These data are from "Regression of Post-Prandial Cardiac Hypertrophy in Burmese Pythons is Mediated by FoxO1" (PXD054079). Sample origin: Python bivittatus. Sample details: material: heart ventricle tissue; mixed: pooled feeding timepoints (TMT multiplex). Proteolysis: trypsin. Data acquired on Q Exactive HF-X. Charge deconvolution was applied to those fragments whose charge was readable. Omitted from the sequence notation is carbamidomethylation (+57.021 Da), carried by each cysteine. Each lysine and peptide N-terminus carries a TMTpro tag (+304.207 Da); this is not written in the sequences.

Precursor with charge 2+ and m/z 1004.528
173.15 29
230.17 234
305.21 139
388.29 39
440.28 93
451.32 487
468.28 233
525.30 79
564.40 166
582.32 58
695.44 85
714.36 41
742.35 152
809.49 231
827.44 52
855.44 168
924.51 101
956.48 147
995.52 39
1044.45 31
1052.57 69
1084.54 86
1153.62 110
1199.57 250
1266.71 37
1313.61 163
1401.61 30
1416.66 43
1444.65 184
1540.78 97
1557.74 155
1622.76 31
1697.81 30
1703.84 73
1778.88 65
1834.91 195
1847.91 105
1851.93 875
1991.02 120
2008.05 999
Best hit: YGGCLTQDNMIK 99%
PTMs: only the fixed ones | Calculated monoisotopic mass: 2007.0415 Da | Explained intensity: 71% | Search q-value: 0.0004 | Protein match: Protein-glutamine gamma-glutamyltransferase 2 (TGM2, A0A9F3QUC0) | Protein positions: 490-501 | Residues whose order the peaks leave open: none
Fragment assignments:
173.15 29 n/a
230.17 234 n/a
305.21 139 intact tag
388.29 39 n/a
440.28 93 a(1)
451.32 487 y(1)
468.28 233 b(1)
525.30 79 b(2)
564.40 166 y(2)
582.32 58 b(3)
695.44 85 y(3)
714.36 41 a(4)
742.35 152 b(4)
809.49 231 y(4)
827.44 52 a(5)
855.44 168 b(5)
924.51 101 y(5)
956.48 147 b(6)
995.52 39 precursor-H2O^2
1044.45 31 n/a
1052.57 69 y(6)
1084.54 86 b(7)
1153.62 110 y(7)
1199.57 250 b(8)
1266.71 37 y(8)
1313.61 163 b(9)
1401.61 30 n/a
1416.66 43 a(10)
1444.65 184 b(10)
1540.78 97 y(11)
1557.74 155 b(11)
1622.76 31 n/a
1697.81 30 n/a
1703.84 73 n/a
1778.88 65 n/a
1834.91 195 n/a
1847.91 105 n/a
1851.93 875 n/a
1991.02 120 n/a
2008.05 999 precursor